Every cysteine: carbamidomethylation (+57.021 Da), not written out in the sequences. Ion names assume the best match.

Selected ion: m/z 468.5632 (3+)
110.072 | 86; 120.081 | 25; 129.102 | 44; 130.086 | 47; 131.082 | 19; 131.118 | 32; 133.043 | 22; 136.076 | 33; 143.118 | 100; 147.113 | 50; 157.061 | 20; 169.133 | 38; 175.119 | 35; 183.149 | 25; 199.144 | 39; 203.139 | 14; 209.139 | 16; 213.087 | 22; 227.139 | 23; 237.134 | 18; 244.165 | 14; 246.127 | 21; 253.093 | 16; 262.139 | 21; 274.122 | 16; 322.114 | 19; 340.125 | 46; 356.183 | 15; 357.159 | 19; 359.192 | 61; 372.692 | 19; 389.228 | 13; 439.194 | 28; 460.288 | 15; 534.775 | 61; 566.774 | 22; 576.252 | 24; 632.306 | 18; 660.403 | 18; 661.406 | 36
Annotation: {"y1": 147.11, "y2": 262.14, "y3": 359.19, "y5": 632.31, "b3": 340.13, "b4": 439.19, "b5": 576.25, "y1-H2O": 129.10, "y1-NH3": 130.09, "b3-H2O": 322.11, "internal-PVC": 357.16, "immonium H": 110.07, "immonium C(cam)": 133.04}
Potential peptides: {"SDHVHPVCLPDK": "99%"}
Modifications: only the fixed ones
Molecular formula: C60H94N18O19S
Calculated monoisotopic mass: 1402.6663 Da
Mass error: +1.0 ppm
From protein: Prothrombin (F2, F7BFJ1)
Position in protein: 475-486
Species: Equus caballus
Observed mass: 1402.668 Da
Peptide ends: one end was not made by the enzyme

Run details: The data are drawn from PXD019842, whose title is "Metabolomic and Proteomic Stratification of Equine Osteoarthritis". Sample: Equus caballus. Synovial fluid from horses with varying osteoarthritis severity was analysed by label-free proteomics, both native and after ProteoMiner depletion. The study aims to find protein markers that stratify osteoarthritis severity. Conditions of this sample: material: synovial fluid; extract: ProteoMiner depleted. Cleaved with trypsin. Acquired on Q Exactive.